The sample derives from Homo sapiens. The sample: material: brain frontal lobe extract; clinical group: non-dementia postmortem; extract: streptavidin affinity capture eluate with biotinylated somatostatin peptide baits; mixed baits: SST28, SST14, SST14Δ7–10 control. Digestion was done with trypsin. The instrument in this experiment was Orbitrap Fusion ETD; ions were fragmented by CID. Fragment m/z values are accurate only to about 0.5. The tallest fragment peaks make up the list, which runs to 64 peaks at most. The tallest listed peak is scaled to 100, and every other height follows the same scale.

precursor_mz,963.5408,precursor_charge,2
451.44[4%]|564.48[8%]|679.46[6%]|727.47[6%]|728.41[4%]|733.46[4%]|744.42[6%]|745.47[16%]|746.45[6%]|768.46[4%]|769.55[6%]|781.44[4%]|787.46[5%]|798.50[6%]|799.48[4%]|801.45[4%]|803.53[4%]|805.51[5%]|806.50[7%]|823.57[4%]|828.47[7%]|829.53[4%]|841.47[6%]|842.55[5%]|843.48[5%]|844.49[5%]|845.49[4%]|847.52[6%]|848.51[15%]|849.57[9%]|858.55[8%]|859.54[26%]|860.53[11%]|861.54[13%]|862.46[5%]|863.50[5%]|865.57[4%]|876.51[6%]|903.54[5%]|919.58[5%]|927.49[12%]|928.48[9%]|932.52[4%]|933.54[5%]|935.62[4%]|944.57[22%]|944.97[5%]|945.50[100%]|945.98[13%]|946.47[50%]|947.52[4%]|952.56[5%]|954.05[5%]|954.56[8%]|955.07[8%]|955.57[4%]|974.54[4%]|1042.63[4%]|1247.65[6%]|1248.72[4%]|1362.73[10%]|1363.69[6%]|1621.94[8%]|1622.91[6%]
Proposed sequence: (itraq8)-NQWQLSADDLK(itraq8) - 90%
PTMs: an iTRAQ 8-plex tag on the N-terminus and an iTRAQ 8-plex tag on K11
Mass error: +10.5 ppm
Bonds covered: 7 of 10
Protein match: 2',3'-cyclic-nucleotide 3'-phosphodiesterase (CNP, P09543)
Location: 165-175
Taxon: Homo sapiens
Observed mass: 1925.067 Da
Assigned peaks: {"451.44": "y1", "564.48": "y2", "679.46": "y3", "865.57": "y5", "952.56": "y6", "733.46": "b3", "861.54": "b4", "974.54": "b5", "1247.65": "b8", "1362.73": "b9", "847.52": "y5-H2O", "848.51": "y5-NH3", "935.62": "y6-NH3", "745.47": "y10-H2O^2+", "843.48": "b4-H2O", "844.49": "b4-NH3", "954.56": "prec-H2O^2+", "849.57": "y5-NH3 isotope", "862.46": "b4 isotope", "1248.72": "b8 isotope", "1363.69": "b9 isotope"}